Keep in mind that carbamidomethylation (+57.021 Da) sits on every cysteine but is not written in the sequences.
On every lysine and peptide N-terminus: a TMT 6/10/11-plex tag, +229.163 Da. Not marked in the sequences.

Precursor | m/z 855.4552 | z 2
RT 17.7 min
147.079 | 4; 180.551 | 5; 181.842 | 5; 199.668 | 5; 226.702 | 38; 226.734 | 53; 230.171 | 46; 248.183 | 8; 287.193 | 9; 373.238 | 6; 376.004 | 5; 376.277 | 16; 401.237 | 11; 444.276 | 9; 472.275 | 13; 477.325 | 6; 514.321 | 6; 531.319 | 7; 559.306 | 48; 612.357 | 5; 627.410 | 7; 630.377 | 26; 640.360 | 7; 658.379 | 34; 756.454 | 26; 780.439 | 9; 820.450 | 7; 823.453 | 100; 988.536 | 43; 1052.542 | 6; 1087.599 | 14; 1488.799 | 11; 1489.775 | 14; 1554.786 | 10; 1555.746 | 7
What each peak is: 230.171 (whole tag); 287.193 (b1); 373.238 (a2); 376.277 (y1); 401.237 (b2); 444.276 (a3); 472.275 (b3); 477.325 (y2); 531.319 (a4); 559.306 (b4); 630.377 (a5); 640.360 (b5-H2O); 658.379 (b5); 820.450 (y5-CH4SO); 823.453 (p-CH4SO^2); 988.536 (y7-CH4SO); 1052.542 (y7); 1087.599 (y8-CH4SO)
Likeliest peptide: GNASVPAMEM[Oxidation]TK (50%); alternatively GNASVPAM[Oxidation]EMTK (40%)
Localization is not certain.
Neutral mass: 1708.896 Da

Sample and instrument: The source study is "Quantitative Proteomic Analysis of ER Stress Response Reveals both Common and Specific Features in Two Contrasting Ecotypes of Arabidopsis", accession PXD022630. The material is from Arabidopsis thaliana. Recorded for this sample: material: whole seedlings. enzyme=trypsin. Run on Q Exactive, fragmented with HCD.